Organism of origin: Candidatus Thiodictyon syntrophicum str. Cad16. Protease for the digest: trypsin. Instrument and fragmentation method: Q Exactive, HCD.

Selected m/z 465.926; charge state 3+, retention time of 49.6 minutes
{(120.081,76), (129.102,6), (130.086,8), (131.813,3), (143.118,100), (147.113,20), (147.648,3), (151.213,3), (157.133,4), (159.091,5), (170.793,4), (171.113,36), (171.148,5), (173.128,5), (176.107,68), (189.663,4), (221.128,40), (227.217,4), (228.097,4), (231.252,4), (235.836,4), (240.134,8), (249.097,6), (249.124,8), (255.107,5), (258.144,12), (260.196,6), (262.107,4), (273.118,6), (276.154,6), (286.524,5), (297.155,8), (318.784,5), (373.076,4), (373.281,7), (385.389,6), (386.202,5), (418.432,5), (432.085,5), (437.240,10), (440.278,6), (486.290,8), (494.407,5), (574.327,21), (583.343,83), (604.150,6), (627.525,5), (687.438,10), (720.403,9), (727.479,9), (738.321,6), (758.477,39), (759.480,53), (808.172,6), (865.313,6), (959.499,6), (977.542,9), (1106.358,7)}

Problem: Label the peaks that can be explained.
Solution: 147.11 -> y1 | 276.15 -> y2 | 486.29 -> y4 | 583.34 -> y5 | 720.40 -> y6 | 977.54 -> y9 | 574.33 -> y11^2 | 249.12 -> b2 | 129.10 -> y1-H2O | 130.09 -> y1-NH3 | 258.14 -> y2-H2O | 437.24 -> y8-NH3^2 | 221.13 -> a2 | 120.08 -> imm. F

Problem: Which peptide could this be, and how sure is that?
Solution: FTGLSLGHPPIEK, probability 99%

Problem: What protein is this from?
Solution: Ion-translocating oxidoreductase complex subunit G (rnfG, A0A2K8UFE3), residues 143 to 155.

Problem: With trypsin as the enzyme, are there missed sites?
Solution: Missed sites: 0.

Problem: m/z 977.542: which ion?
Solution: The signal at m/z 977.542 is annotated y9: the last 9 residues (SLGHPPIEK), charge 1+.

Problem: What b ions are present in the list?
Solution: b2.